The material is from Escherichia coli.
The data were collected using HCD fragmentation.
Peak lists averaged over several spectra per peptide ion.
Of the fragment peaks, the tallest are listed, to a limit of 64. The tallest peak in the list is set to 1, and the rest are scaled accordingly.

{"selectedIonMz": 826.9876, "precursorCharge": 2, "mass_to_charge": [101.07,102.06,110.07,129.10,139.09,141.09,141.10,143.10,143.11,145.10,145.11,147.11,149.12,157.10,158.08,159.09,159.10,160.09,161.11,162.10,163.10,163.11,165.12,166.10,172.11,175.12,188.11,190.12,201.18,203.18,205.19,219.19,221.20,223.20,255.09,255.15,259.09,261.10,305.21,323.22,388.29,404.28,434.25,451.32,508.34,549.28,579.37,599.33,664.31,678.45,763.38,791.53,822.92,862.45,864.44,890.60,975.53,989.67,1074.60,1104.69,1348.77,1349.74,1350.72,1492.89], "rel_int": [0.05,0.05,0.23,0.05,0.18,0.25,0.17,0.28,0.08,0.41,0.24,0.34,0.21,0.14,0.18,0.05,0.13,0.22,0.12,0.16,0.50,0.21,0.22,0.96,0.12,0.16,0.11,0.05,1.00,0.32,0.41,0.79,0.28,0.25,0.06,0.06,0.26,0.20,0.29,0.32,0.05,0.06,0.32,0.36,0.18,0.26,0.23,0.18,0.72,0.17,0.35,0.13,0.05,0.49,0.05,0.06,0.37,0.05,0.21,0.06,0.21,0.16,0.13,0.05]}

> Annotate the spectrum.
y1 +K(itraq8) = 451.32 | y2 +G = 508.34 | y3 +A = 579.37 | y4 +V = 678.45 | y5 +L = 791.53 | y6 +V = 890.60 | y7 +V = 989.67 | y8 +D = 1104.69 | b1 +(itraq8)-E = 434.25 | b2 +N(deam) = 549.28 | b3 +D = 664.31 | b4 +V = 763.38 | b5 +V = 862.45 | b6 +L = 975.53 | b7 +V = 1074.60 | imm(E) = 102.06 | cleaved tag = 305.21

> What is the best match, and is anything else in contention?
(itraq8)-EN(deam)DVVLVAGK(itraq8)
Confidence: 0.99

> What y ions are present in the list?
y1, y2, y3, y4, y5, y6, y7 and y8.

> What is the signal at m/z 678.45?
Assignment for m/z 678.45: y4, i.e. the last 4 residues (VAGK), charge 1+.